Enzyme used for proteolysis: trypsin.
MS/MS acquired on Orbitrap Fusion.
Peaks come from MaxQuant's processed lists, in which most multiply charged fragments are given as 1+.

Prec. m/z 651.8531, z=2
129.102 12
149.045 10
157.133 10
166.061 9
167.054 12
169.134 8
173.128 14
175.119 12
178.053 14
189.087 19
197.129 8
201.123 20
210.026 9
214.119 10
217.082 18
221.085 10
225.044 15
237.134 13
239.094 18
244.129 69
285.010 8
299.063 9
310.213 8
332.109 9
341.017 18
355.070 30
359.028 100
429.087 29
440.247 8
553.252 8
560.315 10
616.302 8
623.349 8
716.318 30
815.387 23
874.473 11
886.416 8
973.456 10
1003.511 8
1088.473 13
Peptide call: SLVESQVGSIQR, fairly high
PTMs: none
Formula: C54H95N17O20
Error: -1.7 ppm
Cleavages seen: 5 of 11
Measured neutral mass: 1301.692 Da
Matched peaks:
129.102 12 ?
149.045 10 ?
157.133 10 ?
166.061 9 ?
167.054 12 ?
169.134 8 ?
173.128 14 a2
175.119 12 y1
178.053 14 ?
189.087 19 ?
197.129 8 ?
201.123 20 b2
210.026 9 ?
214.119 10 ?
217.082 18 ?
221.085 10 ?
225.044 15 ?
237.134 13 ?
239.094 18 ?
244.129 69 ?
285.010 8 ?
299.063 9 ?
310.213 8 ?
332.109 9 ?
341.017 18 ?
355.070 30 ?
359.028 100 ?
429.087 29 ?
440.247 8 ?
553.252 8 ?
560.315 10 y5
616.302 8 ?
623.349 8 ?
716.318 30 ?
815.387 23 ?
874.473 11 y8
886.416 8 ?
973.456 10 ?
1003.511 8 y9
1088.473 13 ?